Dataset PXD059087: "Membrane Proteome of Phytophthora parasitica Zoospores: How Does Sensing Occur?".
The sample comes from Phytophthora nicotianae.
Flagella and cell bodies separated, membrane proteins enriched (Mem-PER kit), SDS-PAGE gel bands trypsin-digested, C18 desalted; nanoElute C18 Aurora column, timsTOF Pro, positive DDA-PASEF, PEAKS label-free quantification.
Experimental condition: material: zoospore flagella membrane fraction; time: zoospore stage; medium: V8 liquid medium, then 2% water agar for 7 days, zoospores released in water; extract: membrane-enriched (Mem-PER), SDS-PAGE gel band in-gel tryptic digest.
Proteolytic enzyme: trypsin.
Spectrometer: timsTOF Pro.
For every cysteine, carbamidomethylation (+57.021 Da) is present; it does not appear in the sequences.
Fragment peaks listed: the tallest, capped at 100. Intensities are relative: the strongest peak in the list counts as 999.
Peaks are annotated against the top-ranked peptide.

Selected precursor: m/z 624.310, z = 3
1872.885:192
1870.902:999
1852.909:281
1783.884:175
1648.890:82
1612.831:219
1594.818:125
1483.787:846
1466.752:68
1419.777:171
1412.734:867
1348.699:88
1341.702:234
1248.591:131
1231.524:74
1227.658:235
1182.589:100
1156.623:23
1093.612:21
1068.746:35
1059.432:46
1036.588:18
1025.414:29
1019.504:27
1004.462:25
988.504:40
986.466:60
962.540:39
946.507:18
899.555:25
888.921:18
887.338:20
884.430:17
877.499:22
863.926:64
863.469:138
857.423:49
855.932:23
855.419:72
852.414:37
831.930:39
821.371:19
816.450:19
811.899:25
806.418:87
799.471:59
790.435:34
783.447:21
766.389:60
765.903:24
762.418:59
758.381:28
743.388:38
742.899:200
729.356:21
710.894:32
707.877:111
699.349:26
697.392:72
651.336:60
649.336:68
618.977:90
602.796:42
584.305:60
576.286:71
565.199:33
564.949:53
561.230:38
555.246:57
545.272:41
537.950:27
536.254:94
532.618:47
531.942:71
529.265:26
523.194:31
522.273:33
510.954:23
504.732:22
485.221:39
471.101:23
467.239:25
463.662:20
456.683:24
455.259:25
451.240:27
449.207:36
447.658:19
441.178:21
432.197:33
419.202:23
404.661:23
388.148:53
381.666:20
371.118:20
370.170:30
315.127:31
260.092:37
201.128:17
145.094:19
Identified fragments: y4 = 536.254 | y5 +L = 649.336 | y6 +L = 762.418 | y7 +T = 863.469 | y8 +V = 962.540 | y10 +GH = 1156.623 | y11 +A = 1227.658 | y12 +N = 1341.702 | y13 +A = 1412.734 | y14 +A = 1483.787 | y15++ +Q = 806.418 | y15+++ = 537.950 | y16++ +D = 863.926 | y17 +G = 1783.884 | b3 +SGD = 260.092 | b4 +Q = 388.148 | b11++ = 504.732 | b12++ +T = 555.246 | y7-CH4SO = 799.471 | y14-CH4SO = 1419.777 | y14-NH3 = 1466.752 | y15-NH3 = 1594.818 | y16-CH4SO++ = 831.930 | y16-NH3++ = 855.419 | b4-NH3 = 371.118 | b5-H2O = 441.178 | b13-H2O++ = 602.796
Suggested sequence: SGDQAANAGHVTLLNQM[+15.9949]K
Conf.: 0.99
Elemental formula: C76H127N25O28S
Calculated mass: 1869.9003 Da
Neutral mass: 1869.908 Da